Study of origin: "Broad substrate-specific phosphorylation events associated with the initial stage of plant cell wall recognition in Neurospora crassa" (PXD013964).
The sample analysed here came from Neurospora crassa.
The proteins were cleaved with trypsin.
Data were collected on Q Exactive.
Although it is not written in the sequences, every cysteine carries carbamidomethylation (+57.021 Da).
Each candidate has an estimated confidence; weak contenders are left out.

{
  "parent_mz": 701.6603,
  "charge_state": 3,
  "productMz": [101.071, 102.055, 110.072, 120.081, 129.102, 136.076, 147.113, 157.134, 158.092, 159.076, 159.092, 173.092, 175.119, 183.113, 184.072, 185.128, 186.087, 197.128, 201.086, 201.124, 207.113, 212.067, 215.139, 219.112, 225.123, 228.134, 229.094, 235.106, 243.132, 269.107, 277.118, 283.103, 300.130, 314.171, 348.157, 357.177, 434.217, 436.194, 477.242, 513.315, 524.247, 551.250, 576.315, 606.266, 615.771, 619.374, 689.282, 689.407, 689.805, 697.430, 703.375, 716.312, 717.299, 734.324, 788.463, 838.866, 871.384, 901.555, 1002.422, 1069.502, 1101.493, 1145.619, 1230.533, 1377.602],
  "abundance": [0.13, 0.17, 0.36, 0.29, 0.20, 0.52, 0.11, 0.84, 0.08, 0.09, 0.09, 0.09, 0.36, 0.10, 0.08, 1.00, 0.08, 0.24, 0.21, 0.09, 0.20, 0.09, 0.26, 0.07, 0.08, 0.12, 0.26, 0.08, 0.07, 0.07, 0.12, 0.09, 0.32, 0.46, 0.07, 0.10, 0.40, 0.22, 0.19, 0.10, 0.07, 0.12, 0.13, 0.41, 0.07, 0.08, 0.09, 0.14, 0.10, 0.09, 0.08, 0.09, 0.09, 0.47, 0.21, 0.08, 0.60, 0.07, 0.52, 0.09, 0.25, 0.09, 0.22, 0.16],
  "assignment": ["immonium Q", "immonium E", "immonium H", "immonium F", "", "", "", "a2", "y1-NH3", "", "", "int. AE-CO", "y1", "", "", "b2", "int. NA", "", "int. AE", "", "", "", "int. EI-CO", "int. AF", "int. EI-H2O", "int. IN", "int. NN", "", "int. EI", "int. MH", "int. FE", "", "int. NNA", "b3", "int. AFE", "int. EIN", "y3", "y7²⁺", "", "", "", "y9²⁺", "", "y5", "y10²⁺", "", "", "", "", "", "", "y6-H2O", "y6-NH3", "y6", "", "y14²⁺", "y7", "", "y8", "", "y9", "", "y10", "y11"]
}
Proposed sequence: LAEINNAFEVMHQGDCVR
Confidence: 0.99
Modified residues: only the fixed ones
Formula: C88H139N27O29S2
Calculated monoisotopic mass: 2101.9673 Da
Share of listed intensity explained: 73%
Backbone bonds with an ion: 12 of 17
Taxon: Neurospora crassa
Residues the ladder does not order: L1-A2, N5-A7, G14-D15, C16-V17